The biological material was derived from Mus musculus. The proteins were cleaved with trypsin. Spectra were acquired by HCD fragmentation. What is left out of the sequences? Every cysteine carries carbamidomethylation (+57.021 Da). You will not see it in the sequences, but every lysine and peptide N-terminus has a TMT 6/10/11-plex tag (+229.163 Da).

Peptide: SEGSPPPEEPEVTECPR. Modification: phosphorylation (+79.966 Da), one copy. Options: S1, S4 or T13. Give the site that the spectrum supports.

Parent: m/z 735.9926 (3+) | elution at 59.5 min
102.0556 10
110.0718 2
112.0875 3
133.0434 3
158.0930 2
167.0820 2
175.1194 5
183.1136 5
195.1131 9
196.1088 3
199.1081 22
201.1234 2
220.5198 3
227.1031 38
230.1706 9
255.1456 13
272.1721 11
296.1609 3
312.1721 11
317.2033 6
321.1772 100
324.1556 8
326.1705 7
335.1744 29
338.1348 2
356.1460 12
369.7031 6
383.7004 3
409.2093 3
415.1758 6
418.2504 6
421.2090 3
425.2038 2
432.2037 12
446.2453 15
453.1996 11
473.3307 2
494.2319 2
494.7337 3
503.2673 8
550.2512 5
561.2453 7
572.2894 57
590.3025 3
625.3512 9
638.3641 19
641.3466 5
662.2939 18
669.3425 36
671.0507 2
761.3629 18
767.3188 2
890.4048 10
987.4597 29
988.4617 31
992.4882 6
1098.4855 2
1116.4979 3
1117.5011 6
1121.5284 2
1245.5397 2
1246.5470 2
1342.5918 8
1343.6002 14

So it is S4: SEGS(+79.97)PPPEEPEVTECPR. S4, not S1, is consistent with b1 at 317.2033, b2 at 446.2453 and b3 at 503.2673. The observation of y5 at 662.2939, y6 at 761.3629 and y8 at 987.4597 is consistent with S4 and inconsistent with T13.

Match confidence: very strong
Assigned peaks:
572.2894 → b4-H3PO4
227.1031 → int. PE
669.3425 → b5-H3PO4
988.4617 → y8 isotope
987.4597 → y8
199.1081 → int. PE-CO
761.3629 → y6
662.2939 → y5
446.2453 → b2
255.1456 → y2-NH3
432.2037 → y3
356.1460 → int. PEE
272.1721 → y2
453.1996 → int. PPEE
890.4048 → y7
102.0556 → imm(E)
230.1706 → intact tag
195.1131 → int. PP
1342.5918 → y11
324.1556 → int. PPE
503.2673 → b3
561.2453 → y4
326.1705 → int. PEV
415.1758 → y3-NH3
992.4882 → b8-H3PO4
418.2504 → a2
317.2033 → b1
550.2512 → int. PPPEE
183.1136 → int. VT-H2O
175.1194 → y1
494.7337 → y8++ isotope
421.2090 → int. PPPE
133.0434 → imm(C(cam))
112.0875 → imm(R-NH3)
1116.4979 → y9
494.2319 → y8++
201.1234 → int. VT
1246.5470 → y10 isotope
158.0930 → y1-NH3
1245.5397 → y10
1098.4855 → y9-H2O
1121.5284 → b9-H3PO4
338.1348 → int. PEE-H2O
767.3188 → b5